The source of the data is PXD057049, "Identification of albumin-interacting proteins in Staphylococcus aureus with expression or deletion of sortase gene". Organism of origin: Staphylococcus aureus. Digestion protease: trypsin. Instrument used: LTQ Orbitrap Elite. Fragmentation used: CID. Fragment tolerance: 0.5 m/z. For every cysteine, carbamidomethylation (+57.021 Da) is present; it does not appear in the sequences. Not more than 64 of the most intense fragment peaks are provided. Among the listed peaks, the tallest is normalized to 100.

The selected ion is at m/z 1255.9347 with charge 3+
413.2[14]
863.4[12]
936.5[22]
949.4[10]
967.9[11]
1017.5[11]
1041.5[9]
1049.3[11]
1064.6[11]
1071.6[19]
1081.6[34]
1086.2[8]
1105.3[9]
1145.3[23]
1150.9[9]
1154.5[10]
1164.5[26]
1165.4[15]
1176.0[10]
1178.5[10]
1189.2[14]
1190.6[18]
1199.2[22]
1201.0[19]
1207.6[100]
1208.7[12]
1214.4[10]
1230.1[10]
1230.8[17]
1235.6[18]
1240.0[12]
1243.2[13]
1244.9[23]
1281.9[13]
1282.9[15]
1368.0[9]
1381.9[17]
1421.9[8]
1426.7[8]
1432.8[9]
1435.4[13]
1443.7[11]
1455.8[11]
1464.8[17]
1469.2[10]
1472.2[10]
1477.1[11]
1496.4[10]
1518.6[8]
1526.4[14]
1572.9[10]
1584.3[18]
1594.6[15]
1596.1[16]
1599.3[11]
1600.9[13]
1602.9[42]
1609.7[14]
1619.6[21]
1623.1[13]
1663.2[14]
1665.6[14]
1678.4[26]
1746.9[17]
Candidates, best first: no peptide assigned
Measured neutral mass: 3764.782 Da